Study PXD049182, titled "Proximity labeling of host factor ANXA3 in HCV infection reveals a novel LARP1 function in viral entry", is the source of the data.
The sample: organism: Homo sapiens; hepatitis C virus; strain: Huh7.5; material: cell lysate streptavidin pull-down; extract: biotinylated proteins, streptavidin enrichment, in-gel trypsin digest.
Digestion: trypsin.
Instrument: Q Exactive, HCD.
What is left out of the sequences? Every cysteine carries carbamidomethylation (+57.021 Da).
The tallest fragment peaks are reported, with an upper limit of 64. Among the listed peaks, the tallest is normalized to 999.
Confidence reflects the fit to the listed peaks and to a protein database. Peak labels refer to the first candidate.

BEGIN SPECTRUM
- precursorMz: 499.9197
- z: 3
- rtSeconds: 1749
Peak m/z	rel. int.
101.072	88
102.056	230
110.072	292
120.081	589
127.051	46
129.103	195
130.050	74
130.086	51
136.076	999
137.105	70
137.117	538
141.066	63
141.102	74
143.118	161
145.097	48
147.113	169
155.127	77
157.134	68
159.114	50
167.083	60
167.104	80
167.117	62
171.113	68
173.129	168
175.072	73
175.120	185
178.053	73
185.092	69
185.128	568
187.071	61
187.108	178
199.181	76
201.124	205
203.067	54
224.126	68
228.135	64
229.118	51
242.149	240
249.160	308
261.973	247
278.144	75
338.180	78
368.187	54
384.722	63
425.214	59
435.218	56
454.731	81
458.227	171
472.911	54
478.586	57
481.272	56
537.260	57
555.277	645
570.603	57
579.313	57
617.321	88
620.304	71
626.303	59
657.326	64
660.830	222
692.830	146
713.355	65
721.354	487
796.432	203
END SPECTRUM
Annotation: 185.128: y1; 242.149: y2; 458.227: y4; 555.277: y5; 278.144: y5(2+); 692.830: y12(2+); 201.124: b2; 481.272: b4; 796.432: b7; 657.326: b12(2+); 167.117: y1-18; 537.260: y5-18; 660.830: y12-64(2+); 173.129: a2; 478.586: precursor-64(3+); 102.056: immonium E; 120.081: immonium F
ID: LSNR[Label:13C(6)15N(4)]PAFM[Oxidation]PSEGR[Label:13C(6)15N(4)] (very strong, 99%)
PTMs: a heavy SILAC label on R4, oxidation on M8 and a heavy SILAC label on R13
Theoretical neutral mass: 1496.7309 Da
Protein match: Alpha-actinin-1 (ACTN1, P12814)
Location: 347-359
Neutral mass: 1496.737 Da